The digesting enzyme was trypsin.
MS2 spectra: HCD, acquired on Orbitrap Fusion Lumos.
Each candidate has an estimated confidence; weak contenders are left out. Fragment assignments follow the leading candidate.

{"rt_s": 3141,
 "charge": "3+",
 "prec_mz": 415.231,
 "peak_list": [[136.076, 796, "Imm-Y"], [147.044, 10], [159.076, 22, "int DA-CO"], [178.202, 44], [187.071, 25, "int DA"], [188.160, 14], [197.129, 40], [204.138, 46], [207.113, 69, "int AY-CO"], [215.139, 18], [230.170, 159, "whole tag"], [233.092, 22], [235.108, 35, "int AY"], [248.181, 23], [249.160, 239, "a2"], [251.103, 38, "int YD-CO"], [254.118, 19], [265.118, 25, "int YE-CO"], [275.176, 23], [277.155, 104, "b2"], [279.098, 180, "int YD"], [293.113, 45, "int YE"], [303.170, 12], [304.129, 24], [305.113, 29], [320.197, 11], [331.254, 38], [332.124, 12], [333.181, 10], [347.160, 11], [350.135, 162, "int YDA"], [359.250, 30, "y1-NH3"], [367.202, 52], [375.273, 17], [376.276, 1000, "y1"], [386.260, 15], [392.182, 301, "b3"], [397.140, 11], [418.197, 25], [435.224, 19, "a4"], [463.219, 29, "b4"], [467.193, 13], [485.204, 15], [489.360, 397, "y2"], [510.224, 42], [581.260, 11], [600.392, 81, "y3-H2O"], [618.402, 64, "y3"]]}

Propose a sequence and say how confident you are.
LYDAYELK(tmt) (confidence 99%)

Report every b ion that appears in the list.
b2, b3 and b4.